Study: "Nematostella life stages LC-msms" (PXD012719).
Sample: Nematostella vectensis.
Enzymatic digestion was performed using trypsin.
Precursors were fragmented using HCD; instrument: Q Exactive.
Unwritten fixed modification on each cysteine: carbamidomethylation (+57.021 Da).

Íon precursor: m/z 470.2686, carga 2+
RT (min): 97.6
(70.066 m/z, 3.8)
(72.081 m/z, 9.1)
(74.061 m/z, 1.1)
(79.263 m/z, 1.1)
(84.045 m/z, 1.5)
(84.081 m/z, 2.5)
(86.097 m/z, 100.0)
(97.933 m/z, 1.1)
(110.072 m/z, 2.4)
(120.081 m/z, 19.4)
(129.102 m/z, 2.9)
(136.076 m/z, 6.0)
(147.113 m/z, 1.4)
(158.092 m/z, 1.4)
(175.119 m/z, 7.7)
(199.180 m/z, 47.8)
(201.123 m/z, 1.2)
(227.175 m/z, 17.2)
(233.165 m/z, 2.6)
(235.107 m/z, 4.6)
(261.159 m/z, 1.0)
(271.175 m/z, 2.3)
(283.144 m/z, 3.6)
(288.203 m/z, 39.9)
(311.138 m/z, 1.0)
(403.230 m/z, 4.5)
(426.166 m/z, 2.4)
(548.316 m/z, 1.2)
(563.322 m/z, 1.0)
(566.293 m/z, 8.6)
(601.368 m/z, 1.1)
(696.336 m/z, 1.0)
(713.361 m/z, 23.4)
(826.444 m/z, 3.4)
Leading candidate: LLFYDLR
Reliability: 99%
Calculated mass: 938.5226 Da
Explained intensity: 89%
Backbone bonds with an ion: 6 of 6
Protein's organism: Nematostella vectensis
Observed mass: 938.523 Da
Stretches of unproven order: none
Assignments: imm. L/I at 86.097 | imm. F at 120.081 | imm. Y at 136.076 | y1-NH3 at 158.092 | y1 at 175.119 | a2 at 199.180 | b2 at 227.175 | int LF-CO at 233.165 | int LF at 261.159 | y2-NH3 at 271.175 | int FY-CO at 283.144 | y2 at 288.203 | int FY at 311.138 | y3 at 403.230 | int FYD at 426.166 | y4 at 566.293 | y5-NH3 at 696.336 | y5 at 713.361 | y6 at 826.444